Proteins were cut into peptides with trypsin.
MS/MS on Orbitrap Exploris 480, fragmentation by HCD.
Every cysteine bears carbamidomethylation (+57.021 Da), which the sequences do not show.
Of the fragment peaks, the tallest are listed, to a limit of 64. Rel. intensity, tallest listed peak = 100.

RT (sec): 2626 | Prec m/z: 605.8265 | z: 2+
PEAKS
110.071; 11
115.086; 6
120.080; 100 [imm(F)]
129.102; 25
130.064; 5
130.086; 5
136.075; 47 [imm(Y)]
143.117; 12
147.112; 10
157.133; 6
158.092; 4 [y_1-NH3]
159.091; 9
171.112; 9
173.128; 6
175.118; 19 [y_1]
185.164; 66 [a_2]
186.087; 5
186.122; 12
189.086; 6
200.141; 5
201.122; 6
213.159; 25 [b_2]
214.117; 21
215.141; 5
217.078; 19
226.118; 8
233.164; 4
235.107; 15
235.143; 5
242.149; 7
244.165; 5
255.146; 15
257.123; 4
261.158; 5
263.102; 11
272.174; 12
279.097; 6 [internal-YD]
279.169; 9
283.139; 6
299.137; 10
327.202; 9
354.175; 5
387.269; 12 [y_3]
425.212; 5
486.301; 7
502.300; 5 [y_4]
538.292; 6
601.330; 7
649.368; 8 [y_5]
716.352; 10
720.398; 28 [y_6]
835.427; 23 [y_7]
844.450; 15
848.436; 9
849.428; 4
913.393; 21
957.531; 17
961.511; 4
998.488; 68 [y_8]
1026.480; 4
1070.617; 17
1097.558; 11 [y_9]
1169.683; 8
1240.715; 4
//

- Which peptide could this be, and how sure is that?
  IVYDAFDLVR
Probability correct: 0.99
Likely also present: FDENAAVIIKDDLTPR, charge 3, m/z 606.32; its peaks: b_2 = 263.102, y_4 = 486.301, y_5 = 601.330, y_6 = 716.352, y_7 = 844.450, y_8 = 957.531, y_9 = 1070.617, y_10 = 1169.683, y_11 = 1240.715